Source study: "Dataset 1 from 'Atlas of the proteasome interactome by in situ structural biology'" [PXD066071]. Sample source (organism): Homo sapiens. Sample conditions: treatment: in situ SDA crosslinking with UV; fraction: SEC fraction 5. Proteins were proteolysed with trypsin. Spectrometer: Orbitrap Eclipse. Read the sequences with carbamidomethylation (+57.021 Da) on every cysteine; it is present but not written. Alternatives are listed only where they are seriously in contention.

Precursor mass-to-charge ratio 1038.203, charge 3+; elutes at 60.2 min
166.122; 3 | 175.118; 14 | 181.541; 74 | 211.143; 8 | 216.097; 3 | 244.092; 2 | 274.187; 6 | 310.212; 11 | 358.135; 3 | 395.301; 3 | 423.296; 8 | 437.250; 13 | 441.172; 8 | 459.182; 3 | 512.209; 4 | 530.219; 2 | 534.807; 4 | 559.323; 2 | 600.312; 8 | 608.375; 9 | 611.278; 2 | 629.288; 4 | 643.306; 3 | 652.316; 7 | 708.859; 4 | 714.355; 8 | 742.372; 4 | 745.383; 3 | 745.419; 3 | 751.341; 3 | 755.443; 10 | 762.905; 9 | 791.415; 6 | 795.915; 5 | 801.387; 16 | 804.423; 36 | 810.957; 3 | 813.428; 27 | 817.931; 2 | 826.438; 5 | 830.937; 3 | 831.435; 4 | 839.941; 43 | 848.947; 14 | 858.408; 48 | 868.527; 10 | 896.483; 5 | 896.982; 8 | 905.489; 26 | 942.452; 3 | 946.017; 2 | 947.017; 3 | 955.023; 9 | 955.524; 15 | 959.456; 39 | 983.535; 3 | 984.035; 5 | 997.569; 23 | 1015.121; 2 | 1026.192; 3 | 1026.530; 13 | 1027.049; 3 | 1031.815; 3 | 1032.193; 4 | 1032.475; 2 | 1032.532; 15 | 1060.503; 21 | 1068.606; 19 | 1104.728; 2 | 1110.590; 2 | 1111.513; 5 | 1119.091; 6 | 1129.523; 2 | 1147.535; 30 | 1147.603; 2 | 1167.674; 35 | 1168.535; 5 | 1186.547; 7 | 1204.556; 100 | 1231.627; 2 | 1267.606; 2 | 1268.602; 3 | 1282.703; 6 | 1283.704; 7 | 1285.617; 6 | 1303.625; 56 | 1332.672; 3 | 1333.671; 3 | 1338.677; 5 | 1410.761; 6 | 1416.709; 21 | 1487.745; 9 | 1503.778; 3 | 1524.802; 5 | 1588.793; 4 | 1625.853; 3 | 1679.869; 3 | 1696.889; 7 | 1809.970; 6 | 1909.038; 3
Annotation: 175.118 -> y1; 274.187 -> y2; 437.250 -> y3; 600.312 -> y4; 714.355 -> y5; 801.387 -> y6; 858.408 -> y7; 959.456 -> y8; 1060.503 -> y9; 1147.535 -> y10; 1204.556 -> y11; 1303.625 -> y12; 652.316 -> y12++; 1416.709 -> y13; 708.859 -> y13++; 1487.745 -> y14; 1588.793 -> y15; 211.143 -> b2; 310.212 -> b3; 423.296 -> b4; 608.375 -> b6; 755.443 -> b7; 868.527 -> b8; 997.569 -> b9; 1068.606 -> b10; 1167.674 -> b11; 1282.703 -> b12; 1410.761 -> b13; 1524.802 -> b14; 1625.853 -> b15; 1696.889 -> b16; 1809.970 -> b17; 1909.038 -> b18; 1129.523 -> y10-H2O; 1186.547 -> y11-H2O; 1285.617 -> y12-H2O; 643.306 -> y12-H2O++; 1679.869 -> b16-NH3; 395.301 -> a4; 1032.193 -> prec-H2O+++; 1032.532 -> prec-NH3+++; 216.097 -> internal NT; 244.092 -> internal DQ; 358.135 -> internal DQN; 459.182 -> internal DQNT; 1283.704 -> b12 isotope
Ranking:
  PLVIGQFLEAVDQNTAIVGSTTGSNYYVR - 99%
Calculated monoisotopic mass: 3111.5877 Da | Protein: 26S proteasome regulatory subunit 6B (PSMC4, P43686) | Position in protein: 86-114 | Protein's organism: Homo sapiens | Peptide ends: one end was not made by the enzyme